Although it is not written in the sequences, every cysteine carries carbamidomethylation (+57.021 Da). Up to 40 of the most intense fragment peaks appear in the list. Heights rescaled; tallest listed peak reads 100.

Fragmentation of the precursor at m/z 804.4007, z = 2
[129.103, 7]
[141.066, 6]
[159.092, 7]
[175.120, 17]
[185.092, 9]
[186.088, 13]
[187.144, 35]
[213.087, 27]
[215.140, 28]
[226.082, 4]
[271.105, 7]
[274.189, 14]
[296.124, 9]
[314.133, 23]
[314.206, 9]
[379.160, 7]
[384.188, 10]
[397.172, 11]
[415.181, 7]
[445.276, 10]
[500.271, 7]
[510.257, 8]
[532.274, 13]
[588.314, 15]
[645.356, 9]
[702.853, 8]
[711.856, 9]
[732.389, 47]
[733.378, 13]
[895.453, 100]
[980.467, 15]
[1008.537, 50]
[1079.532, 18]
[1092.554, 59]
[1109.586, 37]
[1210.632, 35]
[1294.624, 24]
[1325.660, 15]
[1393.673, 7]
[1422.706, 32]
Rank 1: ANPDTTLYSIEEVR
Assignment confidence: 0.99
Mods: none; Calculated mass: 1606.7839 Da; Mass error: +1.9 ppm; Bond coverage: 11 of 13
Peak identities: 175.120 -> y1, 185.092 -> int PD-CO, 186.088 -> b2, 187.144 -> int TL-CO, 213.087 -> int PD, 215.140 -> int TL, 274.189 -> y2, 296.124 -> int PDT-H2O, 314.133 -> int PDT, 415.181 -> int PDTT, 532.274 -> y4, 645.356 -> y5, 702.853 -> y12-H2O²⁺, 711.856 -> y12²⁺, 732.389 -> y6, 895.453 -> y7, 1008.537 -> y8, 1092.554 -> y9-NH3, 1109.586 -> y9, 1210.632 -> y10, 1325.660 -> y11, 1422.706 -> y12

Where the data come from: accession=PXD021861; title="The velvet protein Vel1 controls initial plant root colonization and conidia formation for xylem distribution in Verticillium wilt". Sampled organism(s): Verticillium dahliae JR2. The sample: strain: JR2; material: mycelium; medium: potato dextrose medium; time: 72 h growth; extract: GFP-Trap affinity pull-down. Digest: trypsin. The measurements were made on Q Exactive HF. The software merged each recognised isotope cluster into one peak at charge 1.